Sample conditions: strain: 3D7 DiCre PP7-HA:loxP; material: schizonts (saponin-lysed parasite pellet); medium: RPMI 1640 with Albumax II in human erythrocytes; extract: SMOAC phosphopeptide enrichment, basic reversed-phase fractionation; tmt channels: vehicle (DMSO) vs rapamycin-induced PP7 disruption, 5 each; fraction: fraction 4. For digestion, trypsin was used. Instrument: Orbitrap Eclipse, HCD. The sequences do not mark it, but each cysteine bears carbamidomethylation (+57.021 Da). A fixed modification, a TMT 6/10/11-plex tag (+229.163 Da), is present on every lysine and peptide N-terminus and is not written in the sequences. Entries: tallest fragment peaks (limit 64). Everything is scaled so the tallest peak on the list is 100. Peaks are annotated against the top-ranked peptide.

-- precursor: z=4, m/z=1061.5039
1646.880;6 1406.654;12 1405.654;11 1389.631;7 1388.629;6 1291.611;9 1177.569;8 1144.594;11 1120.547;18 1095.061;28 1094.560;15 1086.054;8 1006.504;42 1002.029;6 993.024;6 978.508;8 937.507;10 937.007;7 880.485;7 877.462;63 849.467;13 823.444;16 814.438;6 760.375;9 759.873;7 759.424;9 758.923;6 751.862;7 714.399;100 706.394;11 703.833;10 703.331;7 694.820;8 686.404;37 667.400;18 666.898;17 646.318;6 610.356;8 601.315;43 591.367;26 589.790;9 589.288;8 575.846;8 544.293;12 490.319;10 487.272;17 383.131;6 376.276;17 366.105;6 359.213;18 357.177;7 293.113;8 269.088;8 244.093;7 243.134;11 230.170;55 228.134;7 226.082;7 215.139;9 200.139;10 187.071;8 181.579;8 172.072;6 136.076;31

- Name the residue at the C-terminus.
  It is lysine (K).

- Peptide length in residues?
  Number of residues: 31.

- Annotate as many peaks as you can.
    376.276 y1
  490.319 y2
  591.367 y3
  706.394 y4
  575.846 y6++
  359.213 b1
  487.272 b2
  544.293 b3
  601.315 b4
  714.399 b5
  877.462 b6
  1006.504 b7
  1120.547 b8
  1177.569 b9
  1291.611 b10
  1405.654 b11
  610.356 y7-H3PO4++
  666.898 y8-H3PO4++
  1388.629 b11-NH3
  686.404 a5
  849.467 a6
  978.508 a7
  172.072 NG internal
  187.071 GE internal
  200.139 NI-CO internal
  215.139 IE-CO internal
  226.082 EN-H2O internal
  228.134 NI internal
  243.134 IE internal
  244.093 EN internal
  293.113 YE internal
  357.177 NIE internal
  136.076 Y immonium
  230.170 whole tag
  667.400 y8-H3PO4++ iso1
  1389.631 b11-NH3 iso1
  1406.654 b11 iso1

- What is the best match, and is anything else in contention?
  EQGGLYENGNNIEIVGEENIES(+79.97)DIS(+79.97)SKDTNK
Reliability: very likely
Alternatives: EQGGLYENGNNIEIVGEENIES(+79.97)DISS(+79.97)KDTNK (long shot)

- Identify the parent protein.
  CCAAT-box DNA binding protein subunit B (PF3D7_0618000, C6KT20), residues 105 to 135.

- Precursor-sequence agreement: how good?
  The calculated m/z equals 1061.5038; accordingly, the error equals 0.0 ppm.

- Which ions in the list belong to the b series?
  b1, b2, b3, b4, b5, b6, b7, b8, b9, b10 and b11.

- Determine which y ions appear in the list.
  y1, y2, y3, y4 and y6.